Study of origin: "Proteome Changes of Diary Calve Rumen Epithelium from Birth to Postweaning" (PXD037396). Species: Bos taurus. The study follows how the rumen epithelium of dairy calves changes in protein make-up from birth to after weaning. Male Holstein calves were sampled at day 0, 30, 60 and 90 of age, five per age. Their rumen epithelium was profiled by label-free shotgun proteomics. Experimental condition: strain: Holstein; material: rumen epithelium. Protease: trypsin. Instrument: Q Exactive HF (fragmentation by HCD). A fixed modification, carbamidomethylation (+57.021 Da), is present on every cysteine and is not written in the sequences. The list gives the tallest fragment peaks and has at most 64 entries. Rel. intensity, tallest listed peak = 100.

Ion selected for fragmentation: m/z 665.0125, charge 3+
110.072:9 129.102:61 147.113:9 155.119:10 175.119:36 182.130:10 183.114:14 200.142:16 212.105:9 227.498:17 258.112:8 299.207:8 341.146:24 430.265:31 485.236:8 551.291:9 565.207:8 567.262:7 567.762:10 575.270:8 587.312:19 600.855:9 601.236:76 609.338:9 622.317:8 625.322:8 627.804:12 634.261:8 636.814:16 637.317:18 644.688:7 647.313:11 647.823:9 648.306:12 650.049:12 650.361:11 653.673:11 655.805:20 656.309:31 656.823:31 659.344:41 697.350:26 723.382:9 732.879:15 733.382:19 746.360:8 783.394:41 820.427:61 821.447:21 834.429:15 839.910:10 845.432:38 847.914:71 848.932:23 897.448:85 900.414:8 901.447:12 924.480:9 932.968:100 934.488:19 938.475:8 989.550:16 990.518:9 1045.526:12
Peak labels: -
Putative IDs: not identified
Precursor neutral mass: 1992.016 Da